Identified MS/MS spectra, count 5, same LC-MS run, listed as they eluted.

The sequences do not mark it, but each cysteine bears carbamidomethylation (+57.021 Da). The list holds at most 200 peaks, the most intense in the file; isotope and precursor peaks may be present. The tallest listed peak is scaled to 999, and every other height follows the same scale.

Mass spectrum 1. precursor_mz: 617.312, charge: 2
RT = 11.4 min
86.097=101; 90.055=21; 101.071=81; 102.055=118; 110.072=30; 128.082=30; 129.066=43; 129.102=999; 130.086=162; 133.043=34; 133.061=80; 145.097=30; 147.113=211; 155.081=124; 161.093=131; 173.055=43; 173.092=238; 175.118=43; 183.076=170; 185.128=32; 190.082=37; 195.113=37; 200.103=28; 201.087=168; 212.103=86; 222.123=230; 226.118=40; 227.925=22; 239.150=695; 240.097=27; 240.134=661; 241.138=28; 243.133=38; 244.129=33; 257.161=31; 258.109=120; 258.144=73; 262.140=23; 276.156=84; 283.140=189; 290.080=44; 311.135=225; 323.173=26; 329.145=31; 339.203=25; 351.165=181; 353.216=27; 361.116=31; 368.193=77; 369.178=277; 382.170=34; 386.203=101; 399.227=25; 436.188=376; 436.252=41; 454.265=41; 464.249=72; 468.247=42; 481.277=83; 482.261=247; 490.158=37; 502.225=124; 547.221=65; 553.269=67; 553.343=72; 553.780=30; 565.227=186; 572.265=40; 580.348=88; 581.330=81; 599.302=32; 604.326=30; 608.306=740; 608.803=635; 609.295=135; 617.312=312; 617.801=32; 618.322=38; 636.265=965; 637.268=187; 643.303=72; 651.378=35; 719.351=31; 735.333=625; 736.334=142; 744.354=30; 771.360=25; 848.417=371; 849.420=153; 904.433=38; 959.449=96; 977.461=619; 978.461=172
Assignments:
- y1 +K, 147.113
- y2 +E, 276.156
- y3 +C, 436.188
- y4 +E, 565.227
- y5 +A, 636.265
- y6 +V, 735.333
- y7 +L, 848.417
- y8 +E, 977.461
- b2 +QK, 257.161
- b3 +E, 386.203
- y1-H2O, 129.102
- y1-NH3, 130.086
- y2-H2O, 258.144
- y4-H2O, 547.221
- y8-H2O, 959.449
- b2-H2O, 239.150
- b2-NH3, 240.134
- b3-H2O, 368.193
- b3-NH3, 369.178
- b4-H2O, 481.277
- b4-NH3, 482.261
- b5-H2O, 580.348
- b5-NH3, 581.330
- b6-H2O, 651.378
- a1, 101.071
- precursor-H2O²⁺, 608.306
- precursor²⁺, 617.312
- internal AE-CO, 173.092
- internal AE-H2O, 183.076
- internal AE, 201.087
- internal EL, 243.133
- internal EC, 290.080
- internal AEC, 361.116
- internal AECE, 490.158
- immonium L/I, 86.097
- immonium E, 102.055
- immonium C(cam), 133.043
- b2-NH3 M+1, 241.138
- precursor-H2O²⁺ M+1, 608.803
- y5 M+1, 637.268
- y6 M+1, 736.334
- y7 M+1, 849.420
- y8 M+1, 978.461
Best match: QKELVAECEK (0.99)
Calculated monoisotopic mass: 1232.6071 Da
Bonds covered: 8 of 9
Organism: Myxococcus xanthus
Order taken from the database: Q1-K2

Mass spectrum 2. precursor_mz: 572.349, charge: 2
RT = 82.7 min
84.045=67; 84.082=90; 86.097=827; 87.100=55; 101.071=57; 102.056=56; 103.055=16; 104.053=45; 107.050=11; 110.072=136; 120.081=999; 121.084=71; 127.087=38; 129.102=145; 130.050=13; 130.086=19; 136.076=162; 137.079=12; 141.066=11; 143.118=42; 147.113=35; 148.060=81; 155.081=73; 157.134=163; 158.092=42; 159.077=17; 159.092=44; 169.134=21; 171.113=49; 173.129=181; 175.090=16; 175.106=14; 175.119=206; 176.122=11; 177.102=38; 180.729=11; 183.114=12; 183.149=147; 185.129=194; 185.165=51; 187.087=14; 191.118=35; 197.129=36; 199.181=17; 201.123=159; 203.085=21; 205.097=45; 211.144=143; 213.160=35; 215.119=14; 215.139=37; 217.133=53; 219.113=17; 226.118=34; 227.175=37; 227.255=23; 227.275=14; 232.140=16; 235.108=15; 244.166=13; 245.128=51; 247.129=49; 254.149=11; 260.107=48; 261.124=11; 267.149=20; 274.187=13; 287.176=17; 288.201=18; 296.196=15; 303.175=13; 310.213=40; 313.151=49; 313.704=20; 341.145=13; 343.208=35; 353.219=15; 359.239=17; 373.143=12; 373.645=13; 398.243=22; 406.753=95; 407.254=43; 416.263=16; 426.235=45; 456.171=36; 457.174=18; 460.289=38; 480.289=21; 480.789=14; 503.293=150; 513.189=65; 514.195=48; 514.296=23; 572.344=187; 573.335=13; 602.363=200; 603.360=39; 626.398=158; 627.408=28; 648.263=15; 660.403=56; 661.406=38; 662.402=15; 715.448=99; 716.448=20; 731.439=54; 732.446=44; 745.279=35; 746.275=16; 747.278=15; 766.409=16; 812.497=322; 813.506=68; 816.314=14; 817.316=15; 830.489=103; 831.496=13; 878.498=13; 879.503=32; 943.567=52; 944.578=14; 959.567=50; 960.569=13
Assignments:
- y1 +R, 175.119
- y2 +V, 274.187
- y4 +AA, 416.263
- y5 +S, 503.293
- y6 +V, 602.363
- y7 +L, 715.448
- y8 +P, 812.497
- y8²⁺, 406.753
- y9 +F, 959.567
- y9²⁺, 480.289
- b2 +AL, 185.129
- y1-NH3, 158.092
- y8-NH3²⁺, 398.243
- a2, 157.134
- precursor²⁺, 572.344
- internal SA-H2O, 141.066
- internal AV-CO, 143.118
- internal SA, 159.077
- internal AV, 171.113
- internal PL-CO, 183.149
- internal LV-CO, 185.165
- internal PL, 211.144
- internal LV, 213.160
- internal FP-CO, 217.133
- internal FP, 245.128
- internal PLV, 310.213
- immonium L/I, 86.097
- immonium F, 120.081
- immonium L/I M+1, 87.100
- immonium F M+1, 121.084
- y1 M+1, 176.122
- y8²⁺ M+1, 407.254
- y9²⁺ M+1, 480.789
- y7 M+1, 716.448
- y8 M+1, 813.506
- y9 M+1, 960.569
Best match: ALFPLVSAAVR (0.99)
Calculated monoisotopic mass: 1142.6812 Da
Bonds covered: 8 of 10
Organism: Myxococcus xanthus
Order taken from the database: A1-L2

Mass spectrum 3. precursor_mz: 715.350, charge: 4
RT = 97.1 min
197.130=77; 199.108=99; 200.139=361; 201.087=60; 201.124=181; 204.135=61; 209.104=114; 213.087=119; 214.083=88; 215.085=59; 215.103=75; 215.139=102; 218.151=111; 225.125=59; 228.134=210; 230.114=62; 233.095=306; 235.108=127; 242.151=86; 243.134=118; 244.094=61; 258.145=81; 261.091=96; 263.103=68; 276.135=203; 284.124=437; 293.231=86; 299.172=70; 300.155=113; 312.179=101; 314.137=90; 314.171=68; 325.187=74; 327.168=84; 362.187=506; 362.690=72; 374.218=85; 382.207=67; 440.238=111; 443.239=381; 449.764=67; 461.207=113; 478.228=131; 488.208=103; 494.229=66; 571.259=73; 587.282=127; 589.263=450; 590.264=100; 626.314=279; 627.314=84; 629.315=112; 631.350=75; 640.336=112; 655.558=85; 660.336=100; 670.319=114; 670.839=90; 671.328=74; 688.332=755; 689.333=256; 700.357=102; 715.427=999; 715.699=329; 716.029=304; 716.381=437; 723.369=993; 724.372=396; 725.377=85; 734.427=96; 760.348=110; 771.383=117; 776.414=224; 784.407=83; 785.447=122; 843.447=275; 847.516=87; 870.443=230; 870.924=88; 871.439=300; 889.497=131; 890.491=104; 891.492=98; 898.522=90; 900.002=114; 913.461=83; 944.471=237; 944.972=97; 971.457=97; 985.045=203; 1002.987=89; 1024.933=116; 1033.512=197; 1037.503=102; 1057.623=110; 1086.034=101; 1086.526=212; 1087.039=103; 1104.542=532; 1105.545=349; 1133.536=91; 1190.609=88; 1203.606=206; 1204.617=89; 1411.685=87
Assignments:
- y2 +HR, 312.179
- y3 +Q, 440.238
- y4 +W, 626.314
- y5 +P, 723.369
- y5²⁺, 362.187
- y6 +F, 870.443
- y7 +Y, 1033.512
- y8 +A, 1104.542
- y9 +V, 1203.606
- y10²⁺ +H, 670.839
- y11 +A, 1411.685
- y14²⁺ +SLE, 870.924
- y15²⁺ +F, 944.471
- y17²⁺ +AD, 1037.503
- y18²⁺ +P, 1086.034
- b2 +TP, 199.108
- b3 +D, 314.137
- b4 +F, 461.207
- b5 +Q, 589.263
- b6 +V, 688.332
- b9 +PAD, 971.457
- b17²⁺, 913.461
- y20-H2O²⁺, 1190.609
- b5-H2O, 571.259
- b6-H2O, 670.319
- a6, 660.336
- internal VP, 197.130
- internal QV-CO, 200.139
- internal EA, 201.087
- internal SL, 201.124
- internal AH, 209.104
- internal PD, 213.087
- internal LE-CO, 215.139
- internal LE-H2O, 225.125
- internal QV, 228.134
- internal FS, 235.108
- internal LE, 243.134
- internal DF, 263.103
- internal FQ, 276.135
- internal PAD, 284.124
- internal LEA, 314.171
- internal QVP, 325.187
- internal PDFQV, 587.282
- y5²⁺ M+1, 362.690
- b5 M+1, 590.264
- y4 M+1, 627.314
- b6-H2O M+1, 671.328
- b6 M+1, 689.333
- y5 M+1, 724.372
- y5 M+2, 725.377
- y15²⁺ M+1, 944.972
- y18²⁺ M+1, 1086.526
- y8 M+1, 1105.545
- y9 M+1, 1204.617
Best match: TPDFQVPADFSLEAHVAYFPWQHR (0.99)
Calculated monoisotopic mass: 2857.3612 Da
Bonds covered: 18 of 23
Organism: Myxococcus xanthus
Order taken from the database: T1-P2, A8-D9, S11-E13, H23-R24

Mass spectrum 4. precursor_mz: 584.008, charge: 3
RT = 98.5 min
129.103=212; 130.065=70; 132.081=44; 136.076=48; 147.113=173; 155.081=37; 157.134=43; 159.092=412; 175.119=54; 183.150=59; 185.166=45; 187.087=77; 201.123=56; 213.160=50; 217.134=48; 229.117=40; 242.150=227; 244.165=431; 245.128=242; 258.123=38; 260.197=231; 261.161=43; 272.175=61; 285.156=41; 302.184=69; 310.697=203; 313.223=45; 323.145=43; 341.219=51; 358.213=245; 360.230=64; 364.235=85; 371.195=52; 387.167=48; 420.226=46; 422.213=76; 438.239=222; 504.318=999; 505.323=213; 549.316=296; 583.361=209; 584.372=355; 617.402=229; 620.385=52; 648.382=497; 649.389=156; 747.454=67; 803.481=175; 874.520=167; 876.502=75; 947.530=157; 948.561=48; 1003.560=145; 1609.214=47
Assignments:
- y1 +K, 147.113
- y2 +L, 260.197
- y4 +PF, 504.318
- y5 +L, 617.402
- y6 +W, 803.481
- y7 +A, 874.520
- y8 +E, 1003.560
- b3 +LIH, 364.235
- b5 +GQ, 549.316
- b6 +V, 648.382
- b7 +V, 747.454
- b8 +E, 876.502
- b9 +A, 947.530
- y1-H2O, 129.103
- a6, 620.385
- internal VE-CO, 201.123
- internal PF-CO, 217.134
- internal VE, 229.117
- internal PF, 245.128
- internal AW, 258.123
- internal FL, 261.161
- internal GQV, 285.156
- internal HGQ, 323.145
- internal LPF, 358.213
- internal EAW, 387.167
- internal HGQV, 422.213
- immonium W, 159.092
- y4 M+1, 505.323
- b6 M+1, 649.389
Best match: LIHGQVVEAWLPFLK (0.99)
Calculated monoisotopic mass: 1748.9978 Da
Bonds covered: 10 of 14
Organism: Myxococcus xanthus
Order taken from the database: L1-H3, G4-Q5, P12-F13

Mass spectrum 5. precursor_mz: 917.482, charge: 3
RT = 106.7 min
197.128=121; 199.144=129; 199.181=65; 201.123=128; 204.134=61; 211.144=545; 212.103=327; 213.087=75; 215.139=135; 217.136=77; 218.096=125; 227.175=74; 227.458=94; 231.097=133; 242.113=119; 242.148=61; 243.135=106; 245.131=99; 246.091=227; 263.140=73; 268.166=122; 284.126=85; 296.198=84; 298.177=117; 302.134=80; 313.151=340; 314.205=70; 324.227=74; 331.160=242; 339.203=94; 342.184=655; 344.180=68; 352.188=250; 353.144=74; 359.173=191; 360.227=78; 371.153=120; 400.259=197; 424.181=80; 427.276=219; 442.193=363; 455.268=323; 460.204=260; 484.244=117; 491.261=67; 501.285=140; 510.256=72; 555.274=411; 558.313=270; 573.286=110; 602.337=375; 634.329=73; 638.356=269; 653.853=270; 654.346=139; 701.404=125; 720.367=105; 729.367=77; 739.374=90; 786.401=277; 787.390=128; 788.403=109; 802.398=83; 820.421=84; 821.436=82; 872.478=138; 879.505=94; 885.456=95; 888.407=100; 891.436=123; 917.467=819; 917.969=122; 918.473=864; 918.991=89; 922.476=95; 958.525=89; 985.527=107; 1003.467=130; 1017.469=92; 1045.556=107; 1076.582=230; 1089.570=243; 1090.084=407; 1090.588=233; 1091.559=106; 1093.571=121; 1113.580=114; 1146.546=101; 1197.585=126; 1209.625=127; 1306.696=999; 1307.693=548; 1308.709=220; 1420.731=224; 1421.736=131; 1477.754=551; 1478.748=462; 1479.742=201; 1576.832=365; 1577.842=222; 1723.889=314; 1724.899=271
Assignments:
- y4, 400.259
- y6 +HT, 638.356
- y8 +QI, 879.505
- y11 +GCI, 1209.625
- y12 +P, 1306.696
- y12²⁺, 653.853
- y13 +N, 1420.731
- y14 +G, 1477.754
- y14²⁺, 739.374
- y15 +V, 1576.832
- y16 +F, 1723.889
- y20²⁺, 1089.570
- b4, 331.160
- b5 +E, 460.204
- b6 +L, 573.286
- y5-H2O²⁺, 242.148
- b3-H2O, 212.103
- b4-H2O, 313.151
- b5-H2O, 442.193
- b6-H2O, 555.274
- internal ATE-H2O, 284.126
- internal ATE, 302.134
- internal LPI, 324.227
- internal PIM, 342.184
- internal TEL, 344.180
- internal IFV, 360.227
- internal LPIM, 455.268
- internal PIMIF, 602.337
- internal PIMIFV, 701.404
- y12 M+1, 1307.693
- y13 M+1, 1421.736
- y14 M+1, 1478.748
- y14 M+2, 1479.742
- y15 M+1, 1577.842
- y16 M+1, 1724.899
Best match: ASATELPIMIFVGNPGCIQIHTGPVK (0.90)
Calculated monoisotopic mass: 2749.4295 Da
Bonds covered: 12 of 25
Organism: Myxococcus xanthus
Order taken from the database: A1-T4, P7-I10, G16-I18, Q19-I20, H21-T22, G23-K26

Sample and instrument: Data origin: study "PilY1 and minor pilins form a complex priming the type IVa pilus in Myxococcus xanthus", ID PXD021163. Organism(s): Myxococcus xanthus DK 1622. Conditions of this sample: strain: DK1622 derivative. Enzyme used for proteolysis: trypsin. Data were collected on Q Exactive.